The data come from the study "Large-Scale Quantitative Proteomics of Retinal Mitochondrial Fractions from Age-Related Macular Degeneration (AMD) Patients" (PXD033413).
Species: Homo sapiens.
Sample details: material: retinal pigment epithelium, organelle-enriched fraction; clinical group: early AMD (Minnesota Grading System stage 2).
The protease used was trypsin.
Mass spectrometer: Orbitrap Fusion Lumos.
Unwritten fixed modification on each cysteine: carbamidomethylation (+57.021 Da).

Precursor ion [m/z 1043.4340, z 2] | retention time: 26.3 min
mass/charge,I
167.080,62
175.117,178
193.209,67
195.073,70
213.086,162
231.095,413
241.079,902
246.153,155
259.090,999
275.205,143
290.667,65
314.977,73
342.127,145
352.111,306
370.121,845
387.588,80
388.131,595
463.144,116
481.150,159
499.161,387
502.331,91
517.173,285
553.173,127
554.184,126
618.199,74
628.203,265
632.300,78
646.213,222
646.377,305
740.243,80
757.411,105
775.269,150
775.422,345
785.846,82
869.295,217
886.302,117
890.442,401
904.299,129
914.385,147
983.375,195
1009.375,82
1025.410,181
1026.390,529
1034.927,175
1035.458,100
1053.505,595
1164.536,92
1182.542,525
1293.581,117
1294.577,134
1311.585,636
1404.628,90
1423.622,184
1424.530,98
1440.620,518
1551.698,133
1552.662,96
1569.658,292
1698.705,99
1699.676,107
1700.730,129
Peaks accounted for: 275.205: y2, 502.331: y4, 646.377: y6, 775.422: y7, 890.442: y8, 1053.505: y9, 1182.542: y10, 1311.585: y11, 1440.620: y12, 1569.658: y13, 1698.705: y14, 914.385: y15^2, 259.090: b2, 388.131: b3, 517.173: b4, 646.213: b5, 775.269: b6, 904.299: b7, 757.411: y7-H2O, 1164.536: y10-H2O, 1293.581: y11-H2O, 1294.577: y11-NH3, 1423.622: y12-NH3, 1551.698: y13-H2O, 1552.662: y13-NH3, 241.079: b2-H2O, 370.121: b3-H2O, 499.161: b4-H2O, 628.203: b5-H2O, 886.302: b7-H2O, 231.095: a2, 1034.927: prec-NH3^2
Peptide candidates:
#1 EEEEEEEEYDEGSNLKK | 99%
Mods: none
Chemical formula: C85H128N20O41
Theoretical neutral mass: 2084.8546 Da
Mass error: -0.5 ppm
Matched intensity: 73%
Bonds covered: 12 of 16
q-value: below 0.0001
Protein match: Malectin (MLEC, Q14165)
Organism: Homo sapiens
Measured neutral mass: 2084.853 Da
Stretches of unproven order: G12-S13, N14-L15